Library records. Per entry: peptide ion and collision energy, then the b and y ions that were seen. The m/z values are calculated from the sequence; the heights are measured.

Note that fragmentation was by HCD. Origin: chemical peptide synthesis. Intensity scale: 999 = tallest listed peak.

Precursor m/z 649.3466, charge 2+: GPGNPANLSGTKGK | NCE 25
147.113(38) [y1]
155.081(98) [b2]
204.134(124) [y2]
212.103(29) [b3]
326.146(651) [b4]
332.229(32) [y3]
423.199(28) [b5]
486.777(132) [y10++]
490.298(54) [y5]
494.236(17) [b6]
543.799(134) [y11++]
572.309(107) [y12++]
576.294(24) [b13++]
577.330(145) [y6]
608.279(16) [b7]
620.836(94) [y13++]
690.414(91) [y7]
721.363(19) [b8]
804.457(101) [y8]
808.395(15) [b9]
865.416(17) [b10]
875.495(89) [y9]
966.464(29) [b11]
972.547(999) [y10]
1086.590(38) [y11]
1094.559(73) [b12]
1143.612(79) [y12]
1151.580(18) [b13]

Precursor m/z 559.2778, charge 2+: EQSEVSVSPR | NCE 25
175.119(15) [y1]
258.108(183) [b2]
272.172(135) [y2]
273.156(2) [y5++]
322.690(11) [y6++]
345.140(25) [b3]
359.204(496) [y3]
387.211(5) [y7++]
430.727(33) [y8++]
458.272(164) [y4]
474.183(34) [b4]
494.757(14) [y9++]
545.304(999) [y5]
573.251(28) [b5]
644.373(453) [y6]
660.284(6) [b6]
759.352(6) [b7]
773.415(133) [y7]
860.447(567) [y8]

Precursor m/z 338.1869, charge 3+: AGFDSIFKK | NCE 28
129.066(181) [b2]
147.113(503) [y1]
275.208(336) [y2]
311.700(45) [y5++]
369.213(126) [y6++]
422.276(538) [y3]
442.747(63) [y7++]
471.258(140) [y8++]
535.360(150) [y4]
622.392(549) [y5]
737.419(999) [y6]

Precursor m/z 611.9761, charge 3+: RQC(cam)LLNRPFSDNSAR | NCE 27
175.119(336) [y1]
246.156(21) [y2]
279.644(28) [b4++]
333.188(23) [y3]
336.187(40) [b5++]
445.198(63) [b3]
447.231(504) [y4]
471.259(771) [b7++]
558.282(82) [b4]
562.258(53) [y5]
582.281(28) [y10++]
636.835(27) [b10++]
649.290(85) [y6]
671.366(106) [b5]
694.349(999) [b11++]
695.365(129) [y12++]
751.370(132) [b12++]
775.381(98) [y13++]
785.409(96) [b6]
794.886(169) [b13++]
830.405(453) [b14++]
839.410(330) [y14++]
893.411(530) [y8]

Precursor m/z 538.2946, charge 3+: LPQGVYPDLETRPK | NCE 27
147.113(518) [y1]
211.144(222) [b2]
315.682(225) [y5++]
372.224(659) [y6++]
478.264(957) [y8++]
501.314(578) [y4]
559.796(441) [y9++]
630.357(999) [y5]
637.841(551) [y11++]
658.356(378) [b6]
701.870(459) [y12++]
743.441(288) [y6]
750.396(436) [y13++]
858.468(255) [y7]
870.436(584) [b8]
955.521(283) [y8]